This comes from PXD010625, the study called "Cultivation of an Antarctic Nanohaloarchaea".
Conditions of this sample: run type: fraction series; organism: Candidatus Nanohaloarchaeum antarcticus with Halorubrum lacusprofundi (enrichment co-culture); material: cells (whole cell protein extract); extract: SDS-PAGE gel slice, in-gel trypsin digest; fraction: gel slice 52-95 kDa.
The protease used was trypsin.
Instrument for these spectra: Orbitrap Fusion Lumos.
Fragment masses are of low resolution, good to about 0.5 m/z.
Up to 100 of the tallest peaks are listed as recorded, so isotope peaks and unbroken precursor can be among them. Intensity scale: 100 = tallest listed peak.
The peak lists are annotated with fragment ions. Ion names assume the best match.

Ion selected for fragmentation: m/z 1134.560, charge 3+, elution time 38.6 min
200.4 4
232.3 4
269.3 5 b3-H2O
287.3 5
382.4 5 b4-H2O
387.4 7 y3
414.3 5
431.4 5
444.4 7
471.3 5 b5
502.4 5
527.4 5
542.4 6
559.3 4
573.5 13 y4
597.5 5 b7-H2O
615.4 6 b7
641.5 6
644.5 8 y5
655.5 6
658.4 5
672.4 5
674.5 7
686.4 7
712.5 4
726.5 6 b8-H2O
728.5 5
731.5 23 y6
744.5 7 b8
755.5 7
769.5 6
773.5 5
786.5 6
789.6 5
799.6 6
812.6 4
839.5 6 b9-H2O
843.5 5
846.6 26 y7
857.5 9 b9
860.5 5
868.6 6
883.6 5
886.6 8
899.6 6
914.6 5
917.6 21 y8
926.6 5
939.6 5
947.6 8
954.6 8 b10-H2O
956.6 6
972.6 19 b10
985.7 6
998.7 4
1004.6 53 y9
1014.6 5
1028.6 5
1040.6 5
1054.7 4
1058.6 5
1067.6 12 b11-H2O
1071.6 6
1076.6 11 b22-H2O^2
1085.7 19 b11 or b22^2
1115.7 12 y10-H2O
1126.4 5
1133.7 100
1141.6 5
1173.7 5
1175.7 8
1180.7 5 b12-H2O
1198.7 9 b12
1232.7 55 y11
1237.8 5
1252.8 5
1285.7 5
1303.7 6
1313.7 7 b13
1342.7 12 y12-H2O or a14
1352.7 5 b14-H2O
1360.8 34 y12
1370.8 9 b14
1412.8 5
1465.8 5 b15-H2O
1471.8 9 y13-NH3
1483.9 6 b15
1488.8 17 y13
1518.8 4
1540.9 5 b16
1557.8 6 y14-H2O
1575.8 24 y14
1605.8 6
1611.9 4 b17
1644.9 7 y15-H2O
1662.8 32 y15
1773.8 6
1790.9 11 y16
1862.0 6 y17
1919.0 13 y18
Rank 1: AQSLASGELDIIDGLGAQSSQQVESADSAE[Carbamidomethyl]LVR 65%; or something unlisted 35%